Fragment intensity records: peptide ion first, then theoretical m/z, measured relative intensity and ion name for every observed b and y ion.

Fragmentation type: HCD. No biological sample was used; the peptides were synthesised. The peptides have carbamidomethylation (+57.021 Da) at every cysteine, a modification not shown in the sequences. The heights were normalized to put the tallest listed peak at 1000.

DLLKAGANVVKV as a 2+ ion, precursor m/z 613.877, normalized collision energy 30
<pre>
m/z = 118.086, RelativeIntensity = 60, annotation = y1
m/z = 229.118, RelativeIntensity = 530, annotation = b2
m/z = 246.181, RelativeIntensity = 1000, annotation = y2
m/z = 342.202, RelativeIntensity = 170, annotation = b3
m/z = 345.250, RelativeIntensity = 160, annotation = y3
m/z = 392.222, RelativeIntensity = 70, annotation = b8++
m/z = 441.756, RelativeIntensity = 120, annotation = b9++
m/z = 443.279, RelativeIntensity = 220, annotation = y9++
m/z = 499.821, RelativeIntensity = 210, annotation = y10++
m/z = 541.334, RelativeIntensity = 260, annotation = b5
m/z = 556.364, RelativeIntensity = 120, annotation = y11++
m/z = 686.420, RelativeIntensity = 240, annotation = y7
m/z = 757.457, RelativeIntensity = 500, annotation = y8
m/z = 783.436, RelativeIntensity = 340, annotation = b8
m/z = 882.504, RelativeIntensity = 460, annotation = b9
m/z = 885.552, RelativeIntensity = 300, annotation = y9
m/z = 981.573, RelativeIntensity = 540, annotation = b10
m/z = 998.636, RelativeIntensity = 100, annotation = y10
</pre>

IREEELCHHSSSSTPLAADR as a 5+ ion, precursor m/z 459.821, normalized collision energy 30
<pre>
m/z = 175.119, RelativeIntensity = 260, annotation = y1
m/z = 216.614, RelativeIntensity = 20, annotation = y4++
m/z = 290.146, RelativeIntensity = 100, annotation = y2
m/z = 321.682, RelativeIntensity = 70, annotation = y6++
m/z = 361.183, RelativeIntensity = 380, annotation = y3
m/z = 432.220, RelativeIntensity = 1000, annotation = y4
m/z = 489.221, RelativeIntensity = 100, annotation = b12+++
m/z = 534.251, RelativeIntensity = 20, annotation = b8++
m/z = 545.304, RelativeIntensity = 140, annotation = y5
m/z = 602.780, RelativeIntensity = 90, annotation = b9++
m/z = 642.357, RelativeIntensity = 30, annotation = y6
m/z = 646.296, RelativeIntensity = 110, annotation = b10++
m/z = 657.320, RelativeIntensity = 60, annotation = b5
m/z = 689.812, RelativeIntensity = 60, annotation = b11++
m/z = 733.328, RelativeIntensity = 180, annotation = b12++
m/z = 776.844, RelativeIntensity = 100, annotation = b13++
m/z = 827.368, RelativeIntensity = 60, annotation = b14++
m/z = 1067.494, RelativeIntensity = 30, annotation = b8
</pre>

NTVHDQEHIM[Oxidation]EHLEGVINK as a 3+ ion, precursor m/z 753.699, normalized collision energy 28
<pre>
m/z = 147.113, RelativeIntensity = 209, annotation = y1
m/z = 216.098, RelativeIntensity = 349, annotation = b2
m/z = 261.156, RelativeIntensity = 512, annotation = y2
m/z = 315.166, RelativeIntensity = 116, annotation = b3
m/z = 374.240, RelativeIntensity = 209, annotation = y3
m/z = 452.225, RelativeIntensity = 163, annotation = b4
m/z = 455.261, RelativeIntensity = 70, annotation = y8++
m/z = 481.210, RelativeIntensity = 140, annotation = b8++
m/z = 530.330, RelativeIntensity = 140, annotation = y5
m/z = 537.752, RelativeIntensity = 70, annotation = b9++
m/z = 567.252, RelativeIntensity = 140, annotation = b5
m/z = 593.300, RelativeIntensity = 93, annotation = y10++
m/z = 611.269, RelativeIntensity = 47, annotation = b10++
m/z = 649.842, RelativeIntensity = 186, annotation = y11++
m/z = 659.372, RelativeIntensity = 116, annotation = y6
m/z = 675.791, RelativeIntensity = 116, annotation = b11++
m/z = 718.372, RelativeIntensity = 116, annotation = y12++
m/z = 744.320, RelativeIntensity = 256, annotation = b12++
m/z = 772.456, RelativeIntensity = 140, annotation = y7
m/z = 782.893, RelativeIntensity = 23, annotation = y13++
m/z = 800.862, RelativeIntensity = 140, annotation = b13++
m/z = 824.353, RelativeIntensity = 70, annotation = b7
m/z = 846.922, RelativeIntensity = 163, annotation = y14++
m/z = 865.384, RelativeIntensity = 186, annotation = b14++
m/z = 893.894, RelativeIntensity = 209, annotation = b15++
m/z = 904.436, RelativeIntensity = 349, annotation = y15++
m/z = 909.515, RelativeIntensity = 116, annotation = y8
m/z = 943.429, RelativeIntensity = 582, annotation = b16++
m/z = 961.412, RelativeIntensity = 140, annotation = b8
m/z = 972.965, RelativeIntensity = 1000, annotation = y16++
m/z = 999.971, RelativeIntensity = 349, annotation = b17++
m/z = 1022.499, RelativeIntensity = 256, annotation = y17++
m/z = 1038.558, RelativeIntensity = 93, annotation = y9
m/z = 1056.992, RelativeIntensity = 116, annotation = b18++
m/z = 1074.496, RelativeIntensity = 70, annotation = b9
m/z = 1185.593, RelativeIntensity = 93, annotation = y10
</pre>

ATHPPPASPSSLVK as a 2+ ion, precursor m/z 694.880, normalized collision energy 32
<pre>
m/z = 147.113, RelativeIntensity = 80, annotation = y1
m/z = 246.181, RelativeIntensity = 60, annotation = y2
m/z = 310.151, RelativeIntensity = 580, annotation = b3
m/z = 407.204, RelativeIntensity = 40, annotation = b4
m/z = 443.256, RelativeIntensity = 70, annotation = y9++
m/z = 446.297, RelativeIntensity = 20, annotation = y4
m/z = 491.782, RelativeIntensity = 330, annotation = y10++
m/z = 540.308, RelativeIntensity = 560, annotation = y11++
m/z = 608.838, RelativeIntensity = 90, annotation = y12++
m/z = 630.382, RelativeIntensity = 90, annotation = y6
m/z = 672.346, RelativeIntensity = 20, annotation = b7
m/z = 717.414, RelativeIntensity = 50, annotation = y7
m/z = 759.378, RelativeIntensity = 20, annotation = b8
m/z = 788.451, RelativeIntensity = 20, annotation = y8
m/z = 885.504, RelativeIntensity = 200, annotation = y9
m/z = 982.557, RelativeIntensity = 410, annotation = y10
m/z = 1079.609, RelativeIntensity = 1000, annotation = y11
m/z = 1143.579, RelativeIntensity = 40, annotation = b12
m/z = 1242.648, RelativeIntensity = 20, annotation = b13
</pre>

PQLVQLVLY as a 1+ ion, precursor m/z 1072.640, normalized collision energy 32
<pre>
m/z = 226.119, RelativeIntensity = 670, annotation = b2
m/z = 295.165, RelativeIntensity = 20, annotation = y2
m/z = 339.203, RelativeIntensity = 1000, annotation = b3
m/z = 438.271, RelativeIntensity = 560, annotation = b4
m/z = 566.330, RelativeIntensity = 380, annotation = b5
m/z = 679.414, RelativeIntensity = 400, annotation = b6
m/z = 778.482, RelativeIntensity = 120, annotation = b7
m/z = 891.566, RelativeIntensity = 20, annotation = b8
</pre>

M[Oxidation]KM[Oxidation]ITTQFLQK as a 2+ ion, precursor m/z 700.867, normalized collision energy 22
<pre>
m/z = 147.113, RelativeIntensity = 250, annotation = y1
m/z = 275.171, RelativeIntensity = 390, annotation = y2
m/z = 276.138, RelativeIntensity = 1000, annotation = b2
m/z = 388.255, RelativeIntensity = 210, annotation = y3
m/z = 423.173, RelativeIntensity = 330, annotation = b3
m/z = 507.243, RelativeIntensity = 100, annotation = b8++
m/z = 535.324, RelativeIntensity = 230, annotation = y4
m/z = 536.257, RelativeIntensity = 330, annotation = b4
m/z = 563.302, RelativeIntensity = 40, annotation = y9++
m/z = 563.785, RelativeIntensity = 130, annotation = b9++
m/z = 627.350, RelativeIntensity = 90, annotation = y10++
m/z = 627.815, RelativeIntensity = 310, annotation = b10++
m/z = 637.305, RelativeIntensity = 150, annotation = b5
m/z = 663.382, RelativeIntensity = 160, annotation = y5
m/z = 738.352, RelativeIntensity = 80, annotation = b6
m/z = 764.430, RelativeIntensity = 340, annotation = y6
m/z = 865.478, RelativeIntensity = 590, annotation = y7
m/z = 978.562, RelativeIntensity = 420, annotation = y8
m/z = 1013.479, RelativeIntensity = 120, annotation = b8
m/z = 1125.597, RelativeIntensity = 680, annotation = y9
m/z = 1254.622, RelativeIntensity = 180, annotation = b10
</pre>

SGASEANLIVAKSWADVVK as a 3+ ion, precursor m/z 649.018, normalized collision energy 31
<pre>
m/z = 145.061, RelativeIntensity = 920, annotation = b2
m/z = 147.113, RelativeIntensity = 250, annotation = y1
m/z = 173.128, RelativeIntensity = 40, annotation = y3++
m/z = 216.098, RelativeIntensity = 470, annotation = b3
m/z = 246.181, RelativeIntensity = 200, annotation = y2
m/z = 303.130, RelativeIntensity = 120, annotation = b4
m/z = 345.250, RelativeIntensity = 120, annotation = y3
m/z = 432.173, RelativeIntensity = 70, annotation = b5
m/z = 460.277, RelativeIntensity = 170, annotation = y4
m/z = 466.764, RelativeIntensity = 30, annotation = y8++
m/z = 502.282, RelativeIntensity = 40, annotation = y9++
m/z = 503.210, RelativeIntensity = 140, annotation = b6
m/z = 531.314, RelativeIntensity = 370, annotation = y5
m/z = 551.816, RelativeIntensity = 40, annotation = y10++
m/z = 608.358, RelativeIntensity = 50, annotation = y11++
m/z = 717.393, RelativeIntensity = 420, annotation = y6
m/z = 721.922, RelativeIntensity = 110, annotation = y13++
m/z = 757.440, RelativeIntensity = 240, annotation = y14++
m/z = 804.425, RelativeIntensity = 1000, annotation = y7
m/z = 821.962, RelativeIntensity = 140, annotation = y15++
m/z = 865.478, RelativeIntensity = 310, annotation = y16++
m/z = 900.996, RelativeIntensity = 110, annotation = y17++
m/z = 929.507, RelativeIntensity = 70, annotation = y18++
m/z = 1442.837, RelativeIntensity = 30, annotation = y13
</pre>

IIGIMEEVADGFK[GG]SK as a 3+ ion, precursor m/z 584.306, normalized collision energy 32
<pre>
m/z = 147.113, RelativeIntensity = 80, annotation = y1
m/z = 227.175, RelativeIntensity = 250, annotation = b2
m/z = 234.145, RelativeIntensity = 120, annotation = y2
m/z = 284.197, RelativeIntensity = 210, annotation = b3
m/z = 312.179, RelativeIntensity = 30, annotation = y4++
m/z = 340.690, RelativeIntensity = 30, annotation = y5++
m/z = 397.281, RelativeIntensity = 50, annotation = b4
m/z = 398.203, RelativeIntensity = 40, annotation = y6++
m/z = 433.722, RelativeIntensity = 30, annotation = y7++
m/z = 476.283, RelativeIntensity = 310, annotation = y3
m/z = 528.321, RelativeIntensity = 50, annotation = b5
m/z = 623.351, RelativeIntensity = 170, annotation = y4
m/z = 657.364, RelativeIntensity = 80, annotation = b6
m/z = 677.819, RelativeIntensity = 60, annotation = y11++
m/z = 680.373, RelativeIntensity = 570, annotation = y5
m/z = 762.872, RelativeIntensity = 60, annotation = y13++
m/z = 786.407, RelativeIntensity = 220, annotation = b7
m/z = 795.400, RelativeIntensity = 740, annotation = y6
m/z = 819.414, RelativeIntensity = 50, annotation = y14++
m/z = 866.437, RelativeIntensity = 1000, annotation = y7
m/z = 885.475, RelativeIntensity = 50, annotation = b8
m/z = 965.505, RelativeIntensity = 360, annotation = y8
m/z = 1094.548, RelativeIntensity = 230, annotation = y9
m/z = 1223.590, RelativeIntensity = 200, annotation = y10
m/z = 1354.631, RelativeIntensity = 90, annotation = y11
</pre>

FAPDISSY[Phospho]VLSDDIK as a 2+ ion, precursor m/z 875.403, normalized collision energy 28
<pre>
m/z = 147.113, RelativeIntensity = 50, annotation = y1
m/z = 219.113, RelativeIntensity = 50, annotation = b2
m/z = 260.197, RelativeIntensity = 80, annotation = y2
m/z = 375.224, RelativeIntensity = 30, annotation = y3
m/z = 431.193, RelativeIntensity = 30, annotation = b4
m/z = 490.251, RelativeIntensity = 40, annotation = y4
m/z = 544.277, RelativeIntensity = 30, annotation = b5
m/z = 577.283, RelativeIntensity = 120, annotation = y5
m/z = 660.310, RelativeIntensity = 30, annotation = y11++
m/z = 690.367, RelativeIntensity = 80, annotation = y6
m/z = 766.350, RelativeIntensity = 1000, annotation = y13++
m/z = 789.435, RelativeIntensity = 50, annotation = y7
m/z = 801.869, RelativeIntensity = 50, annotation = y14++
m/z = 1032.465, RelativeIntensity = 60, annotation = y8
m/z = 1060.439, RelativeIntensity = 30, annotation = b9
m/z = 1119.497, RelativeIntensity = 150, annotation = y9
m/z = 1206.529, RelativeIntensity = 430, annotation = y10
m/z = 1319.613, RelativeIntensity = 100, annotation = y11
m/z = 1434.640, RelativeIntensity = 60, annotation = y12
m/z = 1531.693, RelativeIntensity = 60, annotation = y13
</pre>

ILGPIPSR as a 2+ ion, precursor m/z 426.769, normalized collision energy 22
<pre>
m/z = 227.175, RelativeIntensity = 280, annotation = b2
m/z = 284.197, RelativeIntensity = 50, annotation = b3
m/z = 285.174, RelativeIntensity = 80, annotation = y5++
m/z = 313.685, RelativeIntensity = 120, annotation = y6++
m/z = 359.204, RelativeIntensity = 130, annotation = y3
m/z = 370.227, RelativeIntensity = 50, annotation = y7++
m/z = 472.288, RelativeIntensity = 10, annotation = y4
m/z = 569.341, RelativeIntensity = 110, annotation = y5
m/z = 626.362, RelativeIntensity = 1000, annotation = y6
m/z = 739.446, RelativeIntensity = 110, annotation = y7
</pre>